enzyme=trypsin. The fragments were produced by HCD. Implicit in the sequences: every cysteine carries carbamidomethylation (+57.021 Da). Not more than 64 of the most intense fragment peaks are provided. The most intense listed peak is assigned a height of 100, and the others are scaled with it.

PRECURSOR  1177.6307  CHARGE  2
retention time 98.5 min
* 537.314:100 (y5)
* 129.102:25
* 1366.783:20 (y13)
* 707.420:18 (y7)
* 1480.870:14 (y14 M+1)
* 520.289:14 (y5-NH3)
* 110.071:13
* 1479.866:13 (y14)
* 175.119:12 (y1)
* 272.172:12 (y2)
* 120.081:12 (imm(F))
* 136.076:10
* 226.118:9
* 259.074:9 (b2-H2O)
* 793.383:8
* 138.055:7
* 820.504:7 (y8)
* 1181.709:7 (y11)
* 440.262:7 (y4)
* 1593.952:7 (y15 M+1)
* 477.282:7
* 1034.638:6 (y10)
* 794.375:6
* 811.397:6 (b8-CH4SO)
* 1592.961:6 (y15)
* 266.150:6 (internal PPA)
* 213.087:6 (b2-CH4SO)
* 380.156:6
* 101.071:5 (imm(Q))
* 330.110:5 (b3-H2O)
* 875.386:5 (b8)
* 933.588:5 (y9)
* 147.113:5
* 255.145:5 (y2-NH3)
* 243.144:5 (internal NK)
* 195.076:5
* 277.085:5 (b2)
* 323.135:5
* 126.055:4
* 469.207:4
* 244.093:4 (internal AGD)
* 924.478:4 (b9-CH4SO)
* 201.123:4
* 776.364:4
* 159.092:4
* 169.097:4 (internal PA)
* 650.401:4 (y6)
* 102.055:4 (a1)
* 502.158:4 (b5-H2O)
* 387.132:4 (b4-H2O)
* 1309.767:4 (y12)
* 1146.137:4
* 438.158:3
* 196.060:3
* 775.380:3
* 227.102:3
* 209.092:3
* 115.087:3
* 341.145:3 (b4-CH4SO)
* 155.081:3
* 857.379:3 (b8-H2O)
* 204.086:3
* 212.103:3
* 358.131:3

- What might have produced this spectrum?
  EM[+15.9949]AGDNKLLGQFTLIGIPPAPR
Assignment confidence: 99%